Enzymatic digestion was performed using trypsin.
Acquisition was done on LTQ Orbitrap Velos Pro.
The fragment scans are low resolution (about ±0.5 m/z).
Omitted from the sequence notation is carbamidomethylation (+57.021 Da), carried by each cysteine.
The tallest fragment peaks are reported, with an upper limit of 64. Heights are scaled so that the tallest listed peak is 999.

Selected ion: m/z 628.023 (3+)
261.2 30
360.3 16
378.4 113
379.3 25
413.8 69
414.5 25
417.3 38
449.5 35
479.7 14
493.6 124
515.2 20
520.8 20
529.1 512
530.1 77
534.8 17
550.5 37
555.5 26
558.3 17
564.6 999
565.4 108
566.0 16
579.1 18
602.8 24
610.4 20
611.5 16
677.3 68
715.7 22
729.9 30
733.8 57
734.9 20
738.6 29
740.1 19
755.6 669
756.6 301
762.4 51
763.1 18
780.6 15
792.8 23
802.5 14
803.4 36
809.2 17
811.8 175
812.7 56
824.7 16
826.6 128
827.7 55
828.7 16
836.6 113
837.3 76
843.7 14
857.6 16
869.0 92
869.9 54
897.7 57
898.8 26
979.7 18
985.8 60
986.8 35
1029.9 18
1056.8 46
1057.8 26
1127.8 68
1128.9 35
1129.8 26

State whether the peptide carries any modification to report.
Negative.

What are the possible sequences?
DYLRPAVGLAAPQIGVNK
How sure: secure
Alternatives: -

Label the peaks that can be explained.
417.3	y_4
755.6	y_7
378.4	y_7++
826.6	y_8
413.8	y_8++
897.7	y_9
449.5	y_9++
985.8	b_9
493.6	b_9++
1056.8	b_10
529.1	b_10++
1127.8	b_11
564.6	b_11++
733.8	b_14++
762.4	b_15++
811.8	b_16++
869.0	b_17++
738.6	y_7-NH3
756.6	y_7 isotope
827.7	y_8 isotope
898.8	y_9 isotope
986.8	b_9 isotope
1057.8	b_10 isotope
1128.9	b_11 isotope

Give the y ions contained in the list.
y4, y7, y8 and y9.

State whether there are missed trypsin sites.
The peptide contains none.

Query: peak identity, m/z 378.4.
m/z 378.4 is assigned as y_7++, that is, the last 7 residues (PQIGVNK), charge 2+.